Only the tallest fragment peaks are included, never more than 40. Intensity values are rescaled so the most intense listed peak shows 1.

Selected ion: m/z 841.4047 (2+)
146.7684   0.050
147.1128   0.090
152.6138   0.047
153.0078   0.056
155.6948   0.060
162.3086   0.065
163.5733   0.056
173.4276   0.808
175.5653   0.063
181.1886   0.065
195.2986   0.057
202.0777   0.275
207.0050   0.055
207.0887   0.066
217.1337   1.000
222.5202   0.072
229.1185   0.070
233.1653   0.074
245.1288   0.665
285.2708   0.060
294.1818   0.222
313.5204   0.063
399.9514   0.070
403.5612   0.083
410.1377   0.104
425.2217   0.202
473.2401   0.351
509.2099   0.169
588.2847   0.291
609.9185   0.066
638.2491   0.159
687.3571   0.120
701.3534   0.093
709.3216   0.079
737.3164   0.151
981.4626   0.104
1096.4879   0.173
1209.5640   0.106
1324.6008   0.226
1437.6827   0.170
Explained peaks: {"a2": 217.13, "b2": 245.13, "b4": 473.24, "y4": 588.28, "y10": 1324.60, "y2": 294.18, "y3": 425.22, "y8": 1096.49, "y11": 1437.68, "int DYMV": 509.21, "y5": 687.36, "y9": 1209.56, "int DYM": 410.14, "y7": 981.46, "b6": 701.35, "y1": 147.11, "int ID": 229.12}
Top candidate: PFIDLDYMVYMFK [0.99]
Mods: none | Molecular formula: C82H116N14O20S2 | Matched intensity: 62% | Cleavages seen: 10 of 12 | Residues the ladder does not order: P1-F2, Y7-M8

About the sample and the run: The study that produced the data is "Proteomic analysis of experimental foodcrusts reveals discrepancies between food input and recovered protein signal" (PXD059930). Cleaved with trypsin. Fragmentation: HCD; instrument: Orbitrap Fusion.